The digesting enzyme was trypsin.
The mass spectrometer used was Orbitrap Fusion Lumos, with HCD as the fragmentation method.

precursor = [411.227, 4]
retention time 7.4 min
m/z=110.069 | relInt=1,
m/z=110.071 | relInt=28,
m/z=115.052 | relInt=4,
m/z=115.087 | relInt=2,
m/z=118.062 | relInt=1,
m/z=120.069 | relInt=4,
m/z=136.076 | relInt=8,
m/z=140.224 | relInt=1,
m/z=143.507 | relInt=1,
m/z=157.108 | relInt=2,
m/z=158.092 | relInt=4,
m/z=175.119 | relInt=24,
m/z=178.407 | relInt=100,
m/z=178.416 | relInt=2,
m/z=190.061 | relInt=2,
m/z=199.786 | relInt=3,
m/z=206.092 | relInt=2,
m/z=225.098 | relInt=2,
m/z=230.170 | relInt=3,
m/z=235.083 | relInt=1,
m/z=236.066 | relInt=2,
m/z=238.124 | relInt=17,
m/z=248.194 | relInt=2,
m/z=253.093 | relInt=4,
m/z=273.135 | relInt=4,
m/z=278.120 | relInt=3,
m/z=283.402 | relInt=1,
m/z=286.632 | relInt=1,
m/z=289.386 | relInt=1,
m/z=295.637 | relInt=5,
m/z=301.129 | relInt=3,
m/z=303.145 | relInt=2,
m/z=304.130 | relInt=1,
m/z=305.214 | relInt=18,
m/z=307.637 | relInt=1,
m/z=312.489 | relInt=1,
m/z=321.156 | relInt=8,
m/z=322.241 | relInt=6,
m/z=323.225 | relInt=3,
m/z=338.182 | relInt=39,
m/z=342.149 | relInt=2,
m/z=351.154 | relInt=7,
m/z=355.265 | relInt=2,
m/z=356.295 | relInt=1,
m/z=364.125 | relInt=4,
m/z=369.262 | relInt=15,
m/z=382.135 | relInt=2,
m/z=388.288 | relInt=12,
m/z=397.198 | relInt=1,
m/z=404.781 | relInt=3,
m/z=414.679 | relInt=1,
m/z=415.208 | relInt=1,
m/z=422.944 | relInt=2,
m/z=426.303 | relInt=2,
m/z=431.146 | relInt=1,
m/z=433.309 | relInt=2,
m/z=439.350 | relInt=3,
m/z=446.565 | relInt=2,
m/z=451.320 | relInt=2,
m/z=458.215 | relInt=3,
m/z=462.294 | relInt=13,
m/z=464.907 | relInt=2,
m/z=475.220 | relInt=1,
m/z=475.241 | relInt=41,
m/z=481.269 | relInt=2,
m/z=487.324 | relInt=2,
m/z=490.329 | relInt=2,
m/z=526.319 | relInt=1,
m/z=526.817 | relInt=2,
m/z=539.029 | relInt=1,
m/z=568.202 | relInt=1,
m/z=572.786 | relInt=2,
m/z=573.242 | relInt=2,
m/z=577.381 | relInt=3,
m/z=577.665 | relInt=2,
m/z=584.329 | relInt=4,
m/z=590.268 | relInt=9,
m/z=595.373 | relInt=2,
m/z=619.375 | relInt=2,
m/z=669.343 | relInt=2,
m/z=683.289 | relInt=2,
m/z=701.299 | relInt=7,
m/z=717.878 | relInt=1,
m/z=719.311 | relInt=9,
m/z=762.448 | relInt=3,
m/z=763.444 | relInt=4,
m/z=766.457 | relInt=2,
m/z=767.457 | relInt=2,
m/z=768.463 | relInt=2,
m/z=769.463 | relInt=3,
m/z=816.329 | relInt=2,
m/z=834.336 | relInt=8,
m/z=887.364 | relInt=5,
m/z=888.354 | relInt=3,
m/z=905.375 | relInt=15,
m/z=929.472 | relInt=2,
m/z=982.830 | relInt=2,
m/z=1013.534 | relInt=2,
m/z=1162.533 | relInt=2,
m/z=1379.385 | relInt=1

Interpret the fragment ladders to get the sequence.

The uncharged mass of the precursor at m/z 411.227 (4+) is 1640.879 Da.

The y-ion series, read from the C-terminus, with a start of 19.018 (water plus a proton):
y1 175.119: +156.101 = R
y2 338.182: +163.063 = Y
y3 475.241: +137.059 = H
y4 590.268: +115.027 = D
y5 719.311: +129.043 = E
y6 834.336: +115.025 = D
y7 905.375: +71.039 = A
Difference between MH+ and the last y ion: 736.51 = K(+304.21) with the terminal +304.21

[TMTpro]-K[TMTpro]ADEDHYR, calculated mass 1640.877 Da, is the peptide that was matched.

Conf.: firm, 99%
Fragment matches: 110.071 -> imm H, 136.076 -> imm Y, 157.108 -> y1-H2O, 158.092 -> y1-NH3, 175.119 -> y1, 225.098 -> int. DH-CO, 238.124 -> y3++, 253.093 -> int. DH, 273.135 -> int. HY-CO, 286.632 -> y4-H2O++, 295.637 -> y4++, 301.129 -> int. HY, 305.214 -> intact tag, 321.156 -> y2-NH3, 338.182 -> y2, 351.154 -> y5-H2O++, 364.125 -> int. EDH-H2O, 369.262 -> b1++, 382.135 -> int. EDH, 404.781 -> b2++, 458.215 -> y3-NH3, 462.294 -> b3++, 475.241 -> y3, 526.817 -> b4++, 573.242 -> y4-NH3, 584.329 -> b5++, 590.268 -> y4, 701.299 -> y5-H2O, 719.311 -> y5, 816.329 -> y6-H2O, 834.336 -> y6, 887.364 -> y7-H2O, 888.354 -> y7-NH3, 905.375 -> y7